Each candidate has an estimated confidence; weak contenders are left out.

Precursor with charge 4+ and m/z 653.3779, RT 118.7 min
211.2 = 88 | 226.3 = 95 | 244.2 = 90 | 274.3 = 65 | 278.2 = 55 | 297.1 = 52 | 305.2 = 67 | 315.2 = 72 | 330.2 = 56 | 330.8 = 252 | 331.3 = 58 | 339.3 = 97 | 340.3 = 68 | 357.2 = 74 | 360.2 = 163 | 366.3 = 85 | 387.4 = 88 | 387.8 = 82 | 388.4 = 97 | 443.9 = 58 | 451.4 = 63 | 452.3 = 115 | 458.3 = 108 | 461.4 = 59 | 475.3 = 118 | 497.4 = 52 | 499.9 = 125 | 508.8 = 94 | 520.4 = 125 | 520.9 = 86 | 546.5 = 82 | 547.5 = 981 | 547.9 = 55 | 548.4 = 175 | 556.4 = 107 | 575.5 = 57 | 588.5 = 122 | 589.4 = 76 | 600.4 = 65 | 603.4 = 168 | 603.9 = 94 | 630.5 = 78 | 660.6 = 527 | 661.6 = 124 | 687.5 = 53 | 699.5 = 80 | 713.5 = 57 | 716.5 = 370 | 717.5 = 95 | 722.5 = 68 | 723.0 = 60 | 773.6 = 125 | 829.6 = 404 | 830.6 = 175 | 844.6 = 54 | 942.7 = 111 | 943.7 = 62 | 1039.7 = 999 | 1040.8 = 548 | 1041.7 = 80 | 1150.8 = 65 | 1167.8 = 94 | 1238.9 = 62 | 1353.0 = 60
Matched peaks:
y3 +NAR: 360.2
y4 +D: 475.3
y5 +I: 588.5
y6 +Q: 716.5
y7 +L: 829.6
y8 +I: 942.7
y9 +P: 1039.7
y9^2: 520.4
y10 +Q: 1167.8
y11 +A: 1238.9
y12 +N: 1353.0
b2 +NK[+304.2071]: 547.5
b2^2: 274.3
b3 +I: 660.6
b3^2: 330.8
b4 +I: 773.6
b4^2: 387.4
b5 +A: 844.6
b7^2 +AT: 508.8
b11^2: 722.5
y6-NH3: 699.5
y10-NH3: 1150.8
y10-H2O^2: 575.5
b11-H2O^2: 713.5
y4-NH3 or b6^2: 458.3
b3 13C: 661.6
y6 13C: 717.5
y7 13C: 830.6
y8 13C: 943.7
y9 13C: 1040.8
Sequence: NK[+304.2071]IIAATIENAQPILQIDNAR - 99%
Mods: a TMTpro tag on K2
Monoisotopic mass: 2609.4825 Da
Error: -0.0 ppm
Cleavages seen: 15 of 20
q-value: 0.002
Protein: Keratin, type I cytoskeletal 16 (KRT16, P08779)
Protein positions: 176-196
Protein's organism: Homo sapiens
Precursor neutral mass: 2609.482 Da
Order not fixed by the main ion series: N1-K2, A6-T7, I8-E9, N19-R21

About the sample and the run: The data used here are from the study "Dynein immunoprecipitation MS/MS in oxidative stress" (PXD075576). Organism of origin: Homo sapiens. Proteins were subjected to digestion with trypsin. How were the spectra acquired? On Orbitrap Eclipse, using HCD. Fragment m/z values are accurate only to about 0.5.